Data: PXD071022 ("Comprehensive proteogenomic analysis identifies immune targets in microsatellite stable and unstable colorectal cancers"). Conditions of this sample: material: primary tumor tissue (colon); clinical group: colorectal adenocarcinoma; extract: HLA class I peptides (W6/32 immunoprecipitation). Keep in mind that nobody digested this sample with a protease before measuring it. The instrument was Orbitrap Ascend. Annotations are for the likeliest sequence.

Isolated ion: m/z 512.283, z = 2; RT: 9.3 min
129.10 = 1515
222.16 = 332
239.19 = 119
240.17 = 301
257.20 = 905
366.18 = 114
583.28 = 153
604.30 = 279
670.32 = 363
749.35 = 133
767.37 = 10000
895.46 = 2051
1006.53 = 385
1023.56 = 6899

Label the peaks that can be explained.
b(2)-H2O: 239.19
b(2)-NH3: 240.17
b(2): 257.20
y(5): 583.28
y(6): 670.32
y(7): 767.37
y(8): 895.46
parent: 1023.56

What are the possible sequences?
KKPSTGSRY
Probability correct: 99%
Alternative assignments: none found

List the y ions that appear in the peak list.
y5, y6, y7 and y8.